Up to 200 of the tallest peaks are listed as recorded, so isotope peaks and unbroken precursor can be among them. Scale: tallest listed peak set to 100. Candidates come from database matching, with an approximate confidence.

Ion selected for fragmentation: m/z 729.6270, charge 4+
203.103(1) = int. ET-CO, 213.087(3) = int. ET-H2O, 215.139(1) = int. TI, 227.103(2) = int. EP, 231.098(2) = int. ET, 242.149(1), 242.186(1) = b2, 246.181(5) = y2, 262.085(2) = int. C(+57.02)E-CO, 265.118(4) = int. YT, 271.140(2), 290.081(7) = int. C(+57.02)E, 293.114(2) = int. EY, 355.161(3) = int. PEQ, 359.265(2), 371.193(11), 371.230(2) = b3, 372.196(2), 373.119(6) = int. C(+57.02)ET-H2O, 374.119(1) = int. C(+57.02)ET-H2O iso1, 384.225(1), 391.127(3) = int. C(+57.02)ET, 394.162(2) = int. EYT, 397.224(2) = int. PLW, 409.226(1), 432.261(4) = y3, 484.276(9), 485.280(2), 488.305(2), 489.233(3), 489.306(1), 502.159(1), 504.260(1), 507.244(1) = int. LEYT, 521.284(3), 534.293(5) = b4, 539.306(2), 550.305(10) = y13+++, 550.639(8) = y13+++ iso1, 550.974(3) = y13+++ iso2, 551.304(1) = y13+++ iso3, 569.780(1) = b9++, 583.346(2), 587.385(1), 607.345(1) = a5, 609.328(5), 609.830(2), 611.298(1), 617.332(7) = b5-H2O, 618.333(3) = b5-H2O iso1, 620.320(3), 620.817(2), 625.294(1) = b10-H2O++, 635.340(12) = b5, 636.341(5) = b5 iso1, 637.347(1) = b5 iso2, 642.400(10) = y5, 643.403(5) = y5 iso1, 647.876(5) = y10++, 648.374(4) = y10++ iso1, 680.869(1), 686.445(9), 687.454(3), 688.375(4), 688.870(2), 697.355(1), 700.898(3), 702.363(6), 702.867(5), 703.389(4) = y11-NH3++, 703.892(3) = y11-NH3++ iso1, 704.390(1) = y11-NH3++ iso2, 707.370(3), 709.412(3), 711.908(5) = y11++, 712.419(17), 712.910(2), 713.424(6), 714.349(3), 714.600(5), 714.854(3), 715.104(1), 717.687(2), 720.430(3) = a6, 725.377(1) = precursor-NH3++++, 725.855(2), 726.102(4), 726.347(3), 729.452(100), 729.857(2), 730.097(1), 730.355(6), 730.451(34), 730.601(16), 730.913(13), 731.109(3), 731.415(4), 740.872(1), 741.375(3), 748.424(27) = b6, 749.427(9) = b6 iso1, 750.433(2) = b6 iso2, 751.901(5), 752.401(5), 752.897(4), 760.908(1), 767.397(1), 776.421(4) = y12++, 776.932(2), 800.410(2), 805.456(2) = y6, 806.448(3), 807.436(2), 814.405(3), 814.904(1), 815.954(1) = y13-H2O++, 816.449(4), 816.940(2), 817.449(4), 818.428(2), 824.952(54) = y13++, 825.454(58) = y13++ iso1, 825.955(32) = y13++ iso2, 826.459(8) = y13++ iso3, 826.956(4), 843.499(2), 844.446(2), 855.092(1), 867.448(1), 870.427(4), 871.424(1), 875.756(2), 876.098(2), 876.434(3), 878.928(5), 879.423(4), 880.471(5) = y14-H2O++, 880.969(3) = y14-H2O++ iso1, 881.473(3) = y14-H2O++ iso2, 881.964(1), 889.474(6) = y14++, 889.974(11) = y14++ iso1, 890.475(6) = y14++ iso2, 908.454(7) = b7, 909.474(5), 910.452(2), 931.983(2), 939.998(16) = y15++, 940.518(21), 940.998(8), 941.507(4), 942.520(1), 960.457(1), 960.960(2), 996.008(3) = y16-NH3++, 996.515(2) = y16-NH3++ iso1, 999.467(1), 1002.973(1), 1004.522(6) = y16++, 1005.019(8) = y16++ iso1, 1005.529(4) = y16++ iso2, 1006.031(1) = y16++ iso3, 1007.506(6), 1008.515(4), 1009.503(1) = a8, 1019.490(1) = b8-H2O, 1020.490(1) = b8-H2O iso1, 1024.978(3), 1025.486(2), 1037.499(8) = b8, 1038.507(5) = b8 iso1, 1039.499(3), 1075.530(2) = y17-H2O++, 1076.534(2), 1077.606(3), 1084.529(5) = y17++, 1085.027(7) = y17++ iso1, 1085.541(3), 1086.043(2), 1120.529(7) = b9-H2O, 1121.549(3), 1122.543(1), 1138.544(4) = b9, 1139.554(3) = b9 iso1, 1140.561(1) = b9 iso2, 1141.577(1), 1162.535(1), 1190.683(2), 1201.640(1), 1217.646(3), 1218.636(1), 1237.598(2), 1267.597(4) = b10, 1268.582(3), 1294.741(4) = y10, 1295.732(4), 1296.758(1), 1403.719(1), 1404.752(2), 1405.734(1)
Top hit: KLEYTIC(+57.02)ETEPEQPVRHYPLWVK
Conf.: 0.99
PTMs: carbamidomethylation on C7 | Molecular formula: C134H203N33O38S | Theoretical neutral mass: 2914.4688 Da | Share of listed intensity explained: 49% | Bond coverage: 16 of 22 | Protein: MAX gene-associated protein (MGA, Q8IWI9) | Organism: Homo sapiens | Neutral mass: 2914.479 Da | Residues the ladder does not order: K1-L2, P14-H17, P19-L20, V22-K23

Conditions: Origin (species): Homo sapiens. For digestion, trypsin was used. The fragments were produced by HCD.